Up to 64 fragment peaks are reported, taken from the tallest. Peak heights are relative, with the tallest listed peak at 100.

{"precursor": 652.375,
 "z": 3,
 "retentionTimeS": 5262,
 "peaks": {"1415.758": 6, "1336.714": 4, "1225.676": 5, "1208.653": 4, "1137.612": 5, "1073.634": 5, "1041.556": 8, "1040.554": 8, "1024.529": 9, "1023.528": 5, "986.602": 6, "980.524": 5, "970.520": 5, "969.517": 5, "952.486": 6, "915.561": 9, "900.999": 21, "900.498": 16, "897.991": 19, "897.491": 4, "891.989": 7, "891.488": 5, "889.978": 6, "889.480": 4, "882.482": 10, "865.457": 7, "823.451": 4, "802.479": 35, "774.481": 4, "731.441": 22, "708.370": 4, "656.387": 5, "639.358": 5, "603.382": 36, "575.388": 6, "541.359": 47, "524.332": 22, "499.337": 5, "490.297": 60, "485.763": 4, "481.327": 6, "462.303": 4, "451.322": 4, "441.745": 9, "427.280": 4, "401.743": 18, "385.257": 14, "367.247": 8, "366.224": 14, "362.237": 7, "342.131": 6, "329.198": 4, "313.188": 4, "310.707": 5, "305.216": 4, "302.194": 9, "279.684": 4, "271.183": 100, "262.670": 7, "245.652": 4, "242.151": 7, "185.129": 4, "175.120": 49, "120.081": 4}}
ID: [TMTpro]-GQIQALASPEDPIRR (prob. 99%)
Molecular formula: C78[13C]7H144N24[15N]2O26 | Intensity explained: 71% | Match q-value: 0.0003 | Precursor neutral mass: 1954.103 Da | Residues whose order the peaks leave open: P9-E10, P12-R14
Marked peaks: 175.120: y1, 185.129: internal AL, 242.151: internal QI, 262.670: y4-NH3 2+, 271.183: y4 2+, 305.216: cleaved tag, 313.188: internal IQA, 342.131: internal PED, 362.237: b1, 367.247: internal PIR, 427.280: y3-NH3, 441.745: y7 2+, 462.303: a2, 490.297: b2, 524.332: y4-NH3, 541.359: y4, 575.388: a3, 603.382: b3, 639.358: y5-NH3, 656.387: y5, 708.370: internal PEDPIR, 731.441: b4, 774.481: a5, 802.479: b5, 865.457: y7-NH3, 882.482: y7, 915.561: b6, 952.486: y8-NH3, 969.517: y8, 970.520: y8 isotope, 986.602: b7, 1023.528: y9-NH3, 1040.554: y9, 1041.556: y9 isotope, 1073.634: b8

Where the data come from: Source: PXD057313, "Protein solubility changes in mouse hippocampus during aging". Species: Mus musculus. Sample conditions: run type: fraction series; material: hippocampus; fraction: 40. The peptides come from proteins digested with trypsin. Tandem mass spectra were obtained on Orbitrap Exploris 480 by means of HCD fragmentation.